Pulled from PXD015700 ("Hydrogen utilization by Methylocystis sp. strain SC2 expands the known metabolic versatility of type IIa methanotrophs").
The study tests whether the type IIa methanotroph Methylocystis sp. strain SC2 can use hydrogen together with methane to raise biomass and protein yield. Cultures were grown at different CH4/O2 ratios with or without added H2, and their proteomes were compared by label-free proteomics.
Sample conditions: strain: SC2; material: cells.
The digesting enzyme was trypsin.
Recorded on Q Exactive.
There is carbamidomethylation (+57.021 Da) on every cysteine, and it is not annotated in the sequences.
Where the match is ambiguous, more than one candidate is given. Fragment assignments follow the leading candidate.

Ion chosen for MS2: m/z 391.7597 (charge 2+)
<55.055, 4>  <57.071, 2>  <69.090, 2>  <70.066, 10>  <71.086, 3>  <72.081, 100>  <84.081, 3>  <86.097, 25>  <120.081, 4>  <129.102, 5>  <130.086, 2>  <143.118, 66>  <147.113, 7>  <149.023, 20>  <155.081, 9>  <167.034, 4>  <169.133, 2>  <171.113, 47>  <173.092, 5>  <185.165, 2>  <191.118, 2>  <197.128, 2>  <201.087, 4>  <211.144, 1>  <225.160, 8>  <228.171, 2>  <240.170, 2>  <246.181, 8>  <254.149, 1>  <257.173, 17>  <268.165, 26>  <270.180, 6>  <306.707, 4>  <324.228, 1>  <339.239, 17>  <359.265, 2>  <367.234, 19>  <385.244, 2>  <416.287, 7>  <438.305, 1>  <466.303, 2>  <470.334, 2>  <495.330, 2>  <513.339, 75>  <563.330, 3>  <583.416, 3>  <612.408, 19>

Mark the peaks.
70.07,immonium P
72.08,immonium V
84.08,immonium K-17
86.10,immonium L/I
129.10,y1-18
130.09,y1-17
143.12,a2
147.11,y1
155.08,internal PG
169.13,internal VP-28
171.11,b2
197.13,internal VP
228.17,y2-18
246.18,y2
254.15,internal VPG
257.17,y5^2
268.17,internal PGL
270.18,b3
306.71,y6^2
339.24,a4
359.27,y3
367.23,b4
416.29,y4
513.34,y5
612.41,y6

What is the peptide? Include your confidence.
GLVPGLVK (99%)

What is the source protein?
Small ribosomal subunit protein uS14 (rpsN, A0A3G8M9L0, Methylocystis rosea), residues 91 to 98.

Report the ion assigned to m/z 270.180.
The signal at m/z 270.180 corresponds to b3, namely the first 3 residues (GLV), charge 1+.

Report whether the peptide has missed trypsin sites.
None.

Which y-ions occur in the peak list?
y1, y2, y3, y4, y5 and y6.